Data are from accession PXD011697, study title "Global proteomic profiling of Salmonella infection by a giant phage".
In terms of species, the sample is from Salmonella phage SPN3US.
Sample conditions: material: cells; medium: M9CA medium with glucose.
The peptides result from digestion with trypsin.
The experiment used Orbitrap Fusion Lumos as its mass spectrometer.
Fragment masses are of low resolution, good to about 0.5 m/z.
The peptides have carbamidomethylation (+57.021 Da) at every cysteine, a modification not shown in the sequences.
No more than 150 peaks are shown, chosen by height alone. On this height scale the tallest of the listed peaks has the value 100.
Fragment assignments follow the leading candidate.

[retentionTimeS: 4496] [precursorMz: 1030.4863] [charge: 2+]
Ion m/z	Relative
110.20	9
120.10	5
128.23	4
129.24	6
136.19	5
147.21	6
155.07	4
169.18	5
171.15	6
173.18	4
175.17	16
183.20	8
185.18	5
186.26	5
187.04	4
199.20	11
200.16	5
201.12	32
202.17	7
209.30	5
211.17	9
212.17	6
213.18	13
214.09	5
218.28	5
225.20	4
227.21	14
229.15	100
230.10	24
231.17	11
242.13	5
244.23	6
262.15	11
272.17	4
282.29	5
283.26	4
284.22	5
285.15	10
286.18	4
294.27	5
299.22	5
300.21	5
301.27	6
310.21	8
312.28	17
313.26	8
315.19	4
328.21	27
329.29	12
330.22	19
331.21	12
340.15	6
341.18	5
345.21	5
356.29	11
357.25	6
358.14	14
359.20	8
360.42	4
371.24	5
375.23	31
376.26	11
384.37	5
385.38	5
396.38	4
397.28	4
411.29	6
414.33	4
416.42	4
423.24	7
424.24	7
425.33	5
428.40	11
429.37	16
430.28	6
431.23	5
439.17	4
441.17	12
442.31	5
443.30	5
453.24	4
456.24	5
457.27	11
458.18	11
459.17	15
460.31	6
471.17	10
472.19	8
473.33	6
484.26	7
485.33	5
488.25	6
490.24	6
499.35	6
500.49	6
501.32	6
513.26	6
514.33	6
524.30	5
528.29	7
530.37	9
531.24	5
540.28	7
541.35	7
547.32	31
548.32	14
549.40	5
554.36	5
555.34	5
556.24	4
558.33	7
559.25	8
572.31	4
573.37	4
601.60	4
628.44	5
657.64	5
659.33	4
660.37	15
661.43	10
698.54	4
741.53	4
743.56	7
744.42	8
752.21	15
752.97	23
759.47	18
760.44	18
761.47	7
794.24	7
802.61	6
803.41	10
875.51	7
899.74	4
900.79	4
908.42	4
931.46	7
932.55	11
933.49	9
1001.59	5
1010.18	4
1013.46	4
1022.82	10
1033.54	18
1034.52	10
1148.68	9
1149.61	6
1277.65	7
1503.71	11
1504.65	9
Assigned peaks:
- y1 +R, 175.17
- y2 +S, 262.15
- y3 +L, 375.23
- y4 +D, 490.24
- y5 +G, 547.32
- y6 +I, 660.37
- y7 +V, 759.47
- y9 +GD, 931.46
- y14²⁺, 752.21
- b2 +VE, 229.15
- b3 +V, 328.21
- b4 +E, 457.27
- b5 +T, 558.33
- y2-H2O, 244.23
- y3-NH3, 358.14
- y7-H2O, 741.53
- b2-H2O, 211.17
- b3-H2O, 310.21
- b4-H2O, 439.17
- b5-H2O, 540.28
- a2, 201.12
- a5 or y5-NH3, 530.37
- y3 iso1, 376.26
- y5 iso1, 548.32
Best match: VEVETPEEN(+0.98)TGDVIGDLSR [favoured, 65%]
Measured neutral mass: 2058.958 Da